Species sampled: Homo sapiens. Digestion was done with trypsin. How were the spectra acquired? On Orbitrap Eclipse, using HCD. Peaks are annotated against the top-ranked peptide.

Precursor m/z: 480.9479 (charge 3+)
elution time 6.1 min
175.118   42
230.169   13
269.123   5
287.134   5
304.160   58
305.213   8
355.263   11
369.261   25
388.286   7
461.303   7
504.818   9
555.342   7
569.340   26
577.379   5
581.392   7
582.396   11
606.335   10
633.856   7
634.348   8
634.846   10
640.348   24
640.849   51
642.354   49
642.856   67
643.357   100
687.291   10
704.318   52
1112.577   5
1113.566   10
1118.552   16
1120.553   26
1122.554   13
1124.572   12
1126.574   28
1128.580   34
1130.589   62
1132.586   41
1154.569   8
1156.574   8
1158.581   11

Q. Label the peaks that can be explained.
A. 175.118 = y1 +R; 304.160 = y2 +E; 704.318 = y6; 369.261 = b1(2+) +(tmtpro)-K(tmtpro); 461.303 = b3(2+) +PS; 504.818 = b4(2+) +S; 569.340 = b5(2+) +E; 633.856 = b6(2+) +E; 287.134 = y2-NH3; 687.291 = y6-NH3; 305.213 = whole tag

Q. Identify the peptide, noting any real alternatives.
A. (tmtpro)-K(tmtpro)PSSEER - secure, 99%

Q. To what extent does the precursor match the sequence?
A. Compared with the calculated m/z (480.9483), the error amounts to -0.7 ppm.

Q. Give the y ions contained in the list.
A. y1, y2 and y6.